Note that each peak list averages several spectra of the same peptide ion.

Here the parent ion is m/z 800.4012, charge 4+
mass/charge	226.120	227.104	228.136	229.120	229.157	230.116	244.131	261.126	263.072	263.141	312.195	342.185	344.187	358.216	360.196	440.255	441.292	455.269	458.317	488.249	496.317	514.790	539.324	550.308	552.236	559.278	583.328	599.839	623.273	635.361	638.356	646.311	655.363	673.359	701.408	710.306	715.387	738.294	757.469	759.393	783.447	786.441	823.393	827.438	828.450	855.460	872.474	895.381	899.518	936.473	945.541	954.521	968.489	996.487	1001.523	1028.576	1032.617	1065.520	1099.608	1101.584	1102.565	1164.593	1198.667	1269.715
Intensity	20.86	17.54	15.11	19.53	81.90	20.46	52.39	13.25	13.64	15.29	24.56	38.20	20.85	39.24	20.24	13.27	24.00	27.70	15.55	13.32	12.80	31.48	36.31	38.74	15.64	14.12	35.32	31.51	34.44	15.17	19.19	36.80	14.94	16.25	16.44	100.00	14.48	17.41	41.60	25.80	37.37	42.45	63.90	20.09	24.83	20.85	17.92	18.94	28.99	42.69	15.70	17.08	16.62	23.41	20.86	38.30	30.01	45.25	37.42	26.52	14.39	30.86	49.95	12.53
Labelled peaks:
552.24  y4
623.27  y5
710.31  y6
823.39  y7
936.47  y8
1065.52  y9
1164.59  y10
673.36  b6
786.44  b7
899.52  b8
1028.58  b9
514.79  b9^2
1099.61  b10
550.31  b10^2
1198.67  b11
599.84  b11^2
1269.72  b12
635.36  b12^2
968.49  b18^2
559.28  y5-CH4SO
646.31  y6-CH4SO
759.39  y7-CH4SO
872.47  y8-CH4SO
1001.52  y9-CH4SO
828.45  b16-H2O^2
229.12  int(VE)
244.13  int(KD)
263.07  int(M(+15.99)D)
Peptide matches:
1. SITKDQIIEAVAAM(+15.99)SVM(+15.99)DVVELISAM(+15.99)EEK	0.99
Formula: C135H232N32O50S3
Cleavages seen: 15 of 28
Protein match: Large ribosomal subunit protein bL12 (rplL, P0A7K2)
Protein positions: 2-30

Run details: Sample origin: Escherichia coli. The technique used to fragment the peptides was HCD.